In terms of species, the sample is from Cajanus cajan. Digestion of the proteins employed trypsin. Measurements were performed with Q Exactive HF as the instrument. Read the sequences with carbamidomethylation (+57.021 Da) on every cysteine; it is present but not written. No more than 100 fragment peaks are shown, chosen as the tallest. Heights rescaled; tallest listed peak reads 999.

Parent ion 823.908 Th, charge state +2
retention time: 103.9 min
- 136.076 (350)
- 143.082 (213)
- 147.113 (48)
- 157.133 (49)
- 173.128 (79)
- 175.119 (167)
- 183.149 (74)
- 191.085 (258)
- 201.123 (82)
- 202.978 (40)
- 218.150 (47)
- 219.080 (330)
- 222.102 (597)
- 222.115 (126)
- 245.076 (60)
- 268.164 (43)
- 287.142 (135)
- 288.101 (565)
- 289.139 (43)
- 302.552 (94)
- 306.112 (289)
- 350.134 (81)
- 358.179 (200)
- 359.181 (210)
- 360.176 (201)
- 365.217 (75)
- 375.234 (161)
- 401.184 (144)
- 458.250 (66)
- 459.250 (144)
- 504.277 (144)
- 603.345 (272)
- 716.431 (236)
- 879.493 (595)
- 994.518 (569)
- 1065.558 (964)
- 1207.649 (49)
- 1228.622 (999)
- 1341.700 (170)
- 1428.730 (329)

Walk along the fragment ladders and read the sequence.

For the precursor at m/z 823.908 in charge state 2+, the neutral mass is 1645.801 Da.

y ions read from the C-terminal end; the starting point is water plus a proton (19.018):
y1 175.119: +156.101 = R
y3 375.234: +200.115 = possibly L/I + S, or T + V
y4 504.277: +129.043 = E
y5 603.345: +99.068 = V
y6 716.431: +113.086 = L/I
y7 879.493: +163.062 = Y
y8 994.518: +115.025 = D
y9 1065.558: +71.040 = A
y10 1228.622: +163.064 = Y
y11 1341.700: +113.078 = L/I
y12 1428.730: +87.030 = S
Last y ion to whole peptide (MH+): 218.08 = possibly A + M(+15.99), or M + S

Beginning at a proton (1.007), read the b ions from the N-terminus:
b2 219.080: +218.073 = possibly A + M(+15.99), or M + S
b3 306.112: +87.032 = S

Reading, N- to C-terminus: {218.073}SLYADYLVE{200.115}R (unresolved stretches are given as masses). Leu and Ile weigh the same, so both are written L.

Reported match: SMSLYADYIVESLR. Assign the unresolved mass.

218.073 Da is SM, whose residues add up to 218.073.
200.115 Da is SL, whose residues add up to 200.116.
The whole peptide comes to 1645.802 Da, against 1645.801 measured.

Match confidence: very strong
Peak identities: 1228.622 [y10], 1065.558 [y9], 879.493 [y7], 994.518 [y8], 288.101 [b3-18], 136.076 [imm. Y], 219.080 [b2], 1428.730 [y12], 306.112 [b3], 603.345 [y5], 191.085 [a2], 716.431 [y6], 1341.700 [y11], 175.119 [y1], 375.234 [y3], 504.277 [y4], 401.184 [b4-18], 201.123 [int. SL], 350.134 [int. YAD], 173.128 [int. SL-28]